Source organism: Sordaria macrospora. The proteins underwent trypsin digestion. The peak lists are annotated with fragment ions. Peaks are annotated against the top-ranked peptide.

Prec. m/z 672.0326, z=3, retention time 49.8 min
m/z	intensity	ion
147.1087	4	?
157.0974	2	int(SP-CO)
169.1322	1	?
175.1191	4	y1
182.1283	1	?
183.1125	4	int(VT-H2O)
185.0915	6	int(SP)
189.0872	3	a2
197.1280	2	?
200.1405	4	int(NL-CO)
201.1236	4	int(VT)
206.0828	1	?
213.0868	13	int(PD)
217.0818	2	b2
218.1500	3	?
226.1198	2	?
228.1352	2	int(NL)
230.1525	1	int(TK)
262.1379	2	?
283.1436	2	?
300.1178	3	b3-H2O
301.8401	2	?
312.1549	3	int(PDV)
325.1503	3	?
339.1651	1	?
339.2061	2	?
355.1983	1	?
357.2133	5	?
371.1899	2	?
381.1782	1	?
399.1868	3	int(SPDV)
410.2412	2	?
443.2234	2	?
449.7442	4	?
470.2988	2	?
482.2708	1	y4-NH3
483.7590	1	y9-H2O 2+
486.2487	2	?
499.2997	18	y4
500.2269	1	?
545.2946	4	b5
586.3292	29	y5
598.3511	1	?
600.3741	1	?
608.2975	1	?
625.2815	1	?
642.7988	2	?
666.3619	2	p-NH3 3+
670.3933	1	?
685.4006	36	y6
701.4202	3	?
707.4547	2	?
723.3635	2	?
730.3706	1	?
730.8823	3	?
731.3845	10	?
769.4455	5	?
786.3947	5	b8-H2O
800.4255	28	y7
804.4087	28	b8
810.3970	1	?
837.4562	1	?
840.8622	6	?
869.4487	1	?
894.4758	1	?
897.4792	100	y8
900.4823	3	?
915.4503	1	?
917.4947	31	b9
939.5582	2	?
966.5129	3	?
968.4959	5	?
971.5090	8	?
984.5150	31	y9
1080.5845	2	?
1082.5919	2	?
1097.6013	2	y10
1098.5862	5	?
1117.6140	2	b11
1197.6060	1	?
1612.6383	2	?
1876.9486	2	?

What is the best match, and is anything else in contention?
#1 SETKVTSAILSPDVSPNLR (confident, 99%)